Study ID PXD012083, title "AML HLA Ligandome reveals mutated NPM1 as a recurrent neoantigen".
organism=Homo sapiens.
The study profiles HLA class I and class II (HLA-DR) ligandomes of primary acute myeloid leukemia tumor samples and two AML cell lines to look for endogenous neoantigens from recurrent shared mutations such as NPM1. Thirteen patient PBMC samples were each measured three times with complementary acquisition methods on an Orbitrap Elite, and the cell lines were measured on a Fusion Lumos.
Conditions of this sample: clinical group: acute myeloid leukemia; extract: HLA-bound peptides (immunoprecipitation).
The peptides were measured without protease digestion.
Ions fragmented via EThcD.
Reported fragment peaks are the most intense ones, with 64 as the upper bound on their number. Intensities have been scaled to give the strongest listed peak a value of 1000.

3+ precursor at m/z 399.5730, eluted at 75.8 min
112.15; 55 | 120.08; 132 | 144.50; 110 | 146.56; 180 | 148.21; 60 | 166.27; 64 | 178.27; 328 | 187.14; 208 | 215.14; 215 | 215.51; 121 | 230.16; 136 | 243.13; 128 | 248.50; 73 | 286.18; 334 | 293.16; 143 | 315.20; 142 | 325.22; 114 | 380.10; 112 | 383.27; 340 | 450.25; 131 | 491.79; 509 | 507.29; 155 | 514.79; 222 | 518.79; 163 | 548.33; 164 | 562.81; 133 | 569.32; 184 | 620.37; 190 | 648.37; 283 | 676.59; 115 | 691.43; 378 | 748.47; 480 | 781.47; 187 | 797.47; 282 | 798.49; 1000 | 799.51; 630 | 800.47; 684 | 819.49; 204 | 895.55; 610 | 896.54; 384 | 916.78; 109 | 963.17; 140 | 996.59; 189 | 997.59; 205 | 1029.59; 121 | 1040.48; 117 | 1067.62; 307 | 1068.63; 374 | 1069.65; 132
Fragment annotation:
* 120.08 = Imm-F
* 187.14 = a2
* 215.14 = b2
* 450.25 = z4
* 491.79 = y8 2+
* 507.29 = c4
* 548.33 = y9 2+
* 620.37 = c5
* 691.43 = z6
* 748.47 = c6
* 819.49 = z7
* 895.55 = c7
* 996.59 = c8
* 997.59 = c8 13C
* 1067.62 = c9
* 1068.63 = c9 13C
Possible sequences: {"TLFQLKFTAK": "99%"}
Molecular formula: C58H93N13O14
Calculated monoisotopic mass: 1195.6965 Da
Mass error: +0.6 ppm
Share of listed intensity explained: 38%
Backbone bonds with an ion: 9 of 9
From protein: Charged multivesicular body protein 1a (CHMP1A, Q9HD42)
Neutral mass: 1195.697 Da